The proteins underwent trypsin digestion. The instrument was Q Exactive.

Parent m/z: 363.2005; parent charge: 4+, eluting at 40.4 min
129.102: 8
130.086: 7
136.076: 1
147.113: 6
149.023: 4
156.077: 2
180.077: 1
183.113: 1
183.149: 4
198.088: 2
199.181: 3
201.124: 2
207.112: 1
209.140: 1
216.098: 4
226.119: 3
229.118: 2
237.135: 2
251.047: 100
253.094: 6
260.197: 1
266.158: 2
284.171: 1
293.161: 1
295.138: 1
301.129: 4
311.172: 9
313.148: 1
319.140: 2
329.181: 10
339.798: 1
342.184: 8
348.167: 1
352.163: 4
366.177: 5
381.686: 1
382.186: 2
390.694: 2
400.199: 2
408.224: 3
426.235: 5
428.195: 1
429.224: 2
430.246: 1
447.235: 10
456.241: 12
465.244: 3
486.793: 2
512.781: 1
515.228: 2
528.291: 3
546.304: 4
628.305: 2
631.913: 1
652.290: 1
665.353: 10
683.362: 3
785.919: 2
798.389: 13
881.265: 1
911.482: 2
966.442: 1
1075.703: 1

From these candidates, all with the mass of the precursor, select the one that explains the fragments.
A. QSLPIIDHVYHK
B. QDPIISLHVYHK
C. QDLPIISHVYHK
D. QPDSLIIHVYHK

A, i.e. QSLPIIDHVYHK. Series b and y, matched ions: 13 for A, 7 for B, 6 for C and 8 for D.

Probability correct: 99%
Identified fragments:
- y6, 798.389
- y7^2, 456.241
- b3, 329.181
- y3, 447.235
- b3-18, 311.172
- y5^2, 342.184
- y1-18, 129.102
- y1-17, 130.086
- y1, 147.113
- int IDH, 366.177
- b4, 426.235
- y4, 546.304
- int DHV, 352.163
- b2, 216.098
- y4-18, 528.291
- int IDHV, 465.244
- y5, 683.362
- b4-18, 408.224
- int HVY, 400.199
- b2-18, 198.088
- y7, 911.482
- y3-18, 429.224
- int DHVY, 515.228
- y6-18^2, 390.694
- imm. Y, 136.076
- y2, 284.171
- y8^2, 512.781